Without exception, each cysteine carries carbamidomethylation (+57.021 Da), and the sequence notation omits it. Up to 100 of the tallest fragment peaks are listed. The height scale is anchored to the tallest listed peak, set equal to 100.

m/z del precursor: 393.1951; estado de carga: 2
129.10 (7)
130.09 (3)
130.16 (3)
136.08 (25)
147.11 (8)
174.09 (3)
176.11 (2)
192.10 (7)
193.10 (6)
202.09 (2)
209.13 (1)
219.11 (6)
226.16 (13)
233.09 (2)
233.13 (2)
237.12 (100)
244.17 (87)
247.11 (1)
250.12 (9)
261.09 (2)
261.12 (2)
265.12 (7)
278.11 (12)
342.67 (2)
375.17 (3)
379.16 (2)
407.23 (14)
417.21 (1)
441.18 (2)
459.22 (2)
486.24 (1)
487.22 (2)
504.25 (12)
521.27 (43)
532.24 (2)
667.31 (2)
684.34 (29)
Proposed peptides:
#1 TYNYPK [very strong]
Mods: none
Calculated mass: 784.3756 Da
Bonds covered: 5 of 5
Protein match: Cyclin-dependent kinase 16 (CDK16, Q00536)
Position in protein: 397-402
Measured neutral mass: 784.376 Da
Fragment ions: 147.11 = y1, 244.17 = y2, 407.23 = y3, 521.27 = y4, 684.34 = y5, 342.67 = y5²⁺, 265.12 = b2, 379.16 = b3, 129.10 = y1-H2O, 130.09 = y1-NH3, 226.16 = y2-H2O, 504.25 = y4-NH3, 667.31 = y5-NH3, 247.11 = b2-H2O, 237.12 = a2, 233.13 = internal-YP-CO, 250.12 = internal-YN-CO, 261.12 = internal-YP, 278.11 = internal-YN, 375.17 = internal-NYP, 441.18 = internal-YNY, 136.08 = Imm-Y

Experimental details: Taxon: Homo sapiens. Protein cleavage by trypsin. Which fragmentation method? HCD.